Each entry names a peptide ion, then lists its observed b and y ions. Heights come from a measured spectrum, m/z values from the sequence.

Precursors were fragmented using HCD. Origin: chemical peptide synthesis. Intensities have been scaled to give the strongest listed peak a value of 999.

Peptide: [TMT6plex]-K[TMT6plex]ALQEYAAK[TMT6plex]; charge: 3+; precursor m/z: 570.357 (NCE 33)
294.218	50	b1^2
329.736	180	b2^2
376.276	649	y1
386.278	350	b3^2
447.313	559	y2
450.308	529	b4^2
514.829	999	b5^2
518.350	509	y3
596.361	519	b6^2
631.879	390	b7^2
658.465	40	b2
667.398	170	b8^2
681.413	380	y4
810.456	200	y5
938.514	160	y6
1028.651	60	b5
1051.599	50	y7
1122.636	70	y8

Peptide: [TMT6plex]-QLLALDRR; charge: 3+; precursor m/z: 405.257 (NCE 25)
166.114	999	y2^2
175.119	170	y1
223.627	20	y3^2
280.169	40	y4^2
315.688	40	y5^2
331.220	60	y2
358.229	150	b1
372.230	20	y6^2
428.772	30	y7^2
446.247	40	y3
471.313	340	b2
520.327	150	b7^2
584.397	150	b3
630.368	40	y5
655.434	140	b4
768.518	20	b5
883.545	400	b6

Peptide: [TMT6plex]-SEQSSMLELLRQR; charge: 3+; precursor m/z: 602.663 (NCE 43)
175.119	839	y1
230.143	40	y3^2
286.685	40	y4^2
303.178	380	y2
317.202	380	b1
343.227	190	y5^2
407.748	40	y6^2
446.245	999	b2
459.279	60	y3
529.811	30	y8^2
572.363	80	y4
574.303	829	b3
616.843	50	y10^2
661.335	739	b4
680.872	40	y11^2
685.447	80	y5
745.393	30	y12^2
748.367	999	b5
814.489	60	y6
816.435	40	b12^2
879.408	390	b6
927.573	50	y7
992.492	100	b7
1121.535	100	b8
1145.646	20	y9
1232.678	30	y10
1234.619	20	b9

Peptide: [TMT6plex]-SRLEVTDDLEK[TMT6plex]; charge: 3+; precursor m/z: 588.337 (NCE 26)
237.155	20	b2^2
309.705	10	y3^2
358.219	70	b4^2
376.276	140	y1
407.753	40	b5^2
458.277	40	b6^2
475.256	10	y6^2
505.318	160	y2
515.790	689	b7^2
524.790	50	y7^2
573.304	999	b8^2
618.402	420	y3
629.846	140	b9^2
694.367	130	b10^2
715.430	20	b4
733.429	300	y4
848.456	30	y5
949.504	30	y6
1048.572	20	y7

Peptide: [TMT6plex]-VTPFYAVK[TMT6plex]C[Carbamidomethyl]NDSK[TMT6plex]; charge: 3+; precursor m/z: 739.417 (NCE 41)
329.239	999	b1
376.276	290	y1
430.286	699	b2
463.308	839	y2
578.335	130	y3
605.337	120	y6^2
654.871	60	y7^2
674.407	210	b4
682.921	30	b8^2
690.389	80	y8^2
692.378	140	y4
771.921	90	y9^2
819.958	20	b10^2
837.471	180	b5
845.455	50	y10^2
852.408	340	y5
877.471	80	b11^2
893.982	220	y11^2
908.508	190	b6
920.987	20	b12^2
944.506	90	y12^2
1007.576	100	b7
1209.666	140	y6
1308.735	60	y7
1379.772	70	y8
1542.835	20	y9

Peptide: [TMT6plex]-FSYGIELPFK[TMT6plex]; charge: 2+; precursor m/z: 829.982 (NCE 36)
376.276	390	y1
377.239	280	b1
464.271	210	b2
523.344	50	y2
620.397	999	y3
627.334	130	b3
641.866	10	y9^2
684.355	240	b4
733.481	290	y4
797.440	220	b5
862.524	210	y5
926.482	569	b6
975.608	80	y6
1032.629	200	y7
1039.566	480	b7
1136.619	20	b8
1195.692	90	y8
1282.724	170	y9

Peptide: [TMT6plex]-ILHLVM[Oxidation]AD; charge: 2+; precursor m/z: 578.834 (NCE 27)
205.082	30	y2
352.117	400	y3
353.744	390	b4^2
403.279	410	b5^2
451.186	90	y4
456.338	120	b2
476.796	999	b6^2
512.315	400	b7^2
593.397	390	b3
706.481	310	b4
805.550	430	b5

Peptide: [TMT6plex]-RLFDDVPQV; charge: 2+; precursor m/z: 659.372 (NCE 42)
118.086	10	y1
246.145	60	y2
343.198	140	y3
381.229	210	b4^2
386.271	70	b1
438.742	999	b5^2
488.277	60	b6^2
499.355	20	b2
536.803	60	b7^2
600.832	20	b8^2
646.424	20	b3
761.451	140	b4
876.478	729	b5
975.546	60	b6

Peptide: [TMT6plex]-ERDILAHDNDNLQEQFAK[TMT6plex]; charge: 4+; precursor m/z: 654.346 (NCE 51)
258.161	60	b2^2
315.674	440	b3^2
355.540	140	b7^3
359.213	100	b1
372.216	110	b4^2
376.276	769	y1
393.882	210	b8^3
428.758	350	b5^2
431.896	110	b9^3
447.313	999	y2
464.277	759	b6^2
470.239	150	b10^3
508.253	20	b11^3
515.314	80	b2
532.806	230	b7^2
590.320	450	b8^2
594.381	330	y3
630.341	240	b3
647.341	110	b9^2
704.855	190	b10^2
722.440	50	y4
743.425	90	b4
761.876	80	b11^2
851.482	30	y5
856.509	150	b5
927.546	180	b6
1064.605	10	b7
1179.632	10	b8

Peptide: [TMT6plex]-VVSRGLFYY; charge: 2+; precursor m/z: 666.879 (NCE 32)
182.081	200	y1
329.239	320	b1
336.224	190	b4^2
345.145	380	y2
421.276	100	b6^2
428.307	150	b2
492.213	70	y3
494.811	420	b7^2
515.339	90	b3
576.342	999	b8^2
671.440	70	b4
841.546	90	b6
905.452	220	y7
988.614	250	b7
1004.520	779	y8

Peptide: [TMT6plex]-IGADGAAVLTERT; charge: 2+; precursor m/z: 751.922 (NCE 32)
276.167	380	y2
343.254	679	b1
400.276	200	b2
405.209	60	y3
471.313	160	b3
506.257	80	y4
586.340	999	b4
619.341	80	y5
643.361	60	b5
692.393	539	b12^2
714.398	200	b6
718.409	60	y6
785.435	400	b7
789.446	60	y7
860.484	40	y8
884.504	340	b8
917.505	719	y9
997.588	140	b9
1032.532	100	y10
1098.636	40	b10
1103.569	60	y11
1160.591	460	y12
1227.678	60	b11

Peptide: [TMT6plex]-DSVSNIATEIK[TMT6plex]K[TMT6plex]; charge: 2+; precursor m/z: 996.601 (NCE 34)
345.197	579	b1
376.276	799	y1
432.229	529	b2
531.298	529	b3
574.376	110	y6^2
618.330	330	b4
630.918	110	y7^2
687.940	80	y8^2
731.456	210	y9^2
732.373	669	b5
733.534	509	y2
808.967	460	b11^2
824.506	999	y11^2
845.457	679	b6
846.618	509	y3
916.494	400	b7
975.660	250	y4
1017.541	200	b8
1076.708	390	y5
1146.584	190	b9
1147.745	739	y6
1259.668	100	b10
1260.829	90	y7
1374.872	150	y8
1461.904	270	y9
1648.005	120	y11

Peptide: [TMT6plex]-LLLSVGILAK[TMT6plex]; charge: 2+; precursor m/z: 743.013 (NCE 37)
343.254	989	b1
376.276	420	y1
447.313	420	y2
456.338	999	b2
560.397	420	y3
569.422	509	b3
656.454	480	b4
673.481	120	y4
730.502	639	y5
755.523	210	b5
812.544	370	b6
829.571	240	y6
916.603	539	y7
925.628	280	b7
1029.687	320	y8
1038.712	190	b8
1109.750	90	b9
1142.771	240	y9

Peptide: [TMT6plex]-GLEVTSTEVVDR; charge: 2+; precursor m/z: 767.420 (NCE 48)
175.119	999	y1
287.192	450	b1
290.146	90	y2
389.214	80	y3
400.276	290	b2
488.283	160	y4
529.318	759	b3
617.325	30	y5
628.387	320	b4
718.373	20	y6
729.434	120	b5
805.405	20	y7
816.466	70	b6
906.453	30	y8
917.514	40	b7
1005.521	20	y9
1046.557	50	b8
1359.720	10	b11